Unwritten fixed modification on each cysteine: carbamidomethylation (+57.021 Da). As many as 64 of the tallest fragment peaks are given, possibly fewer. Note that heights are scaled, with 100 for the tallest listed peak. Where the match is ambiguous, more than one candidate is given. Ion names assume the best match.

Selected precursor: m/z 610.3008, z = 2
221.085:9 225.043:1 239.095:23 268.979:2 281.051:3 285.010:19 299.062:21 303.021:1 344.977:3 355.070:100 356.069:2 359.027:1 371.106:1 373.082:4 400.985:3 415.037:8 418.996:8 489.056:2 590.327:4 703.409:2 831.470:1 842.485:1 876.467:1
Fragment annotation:
- y4, 590.327
- y5, 703.409
- y6, 831.470
Proposed sequence: DGSEQISQK[Lactyl]R
Confidence: low, 40%
Measured neutral mass: 1218.587 Da

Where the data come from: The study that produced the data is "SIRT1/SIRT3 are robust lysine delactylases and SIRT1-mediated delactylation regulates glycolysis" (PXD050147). The sample analysed here came from Homo sapiens. Experimental condition: strain: HepG2; material: cells; health: hepatoblastoma; genotype: SIRT1 knockout; extract: lysine lactylation peptide enrichment (pan anti-Kla). The proteins underwent trypsin digestion. Run on Q Exactive HF, fragmented with HCD.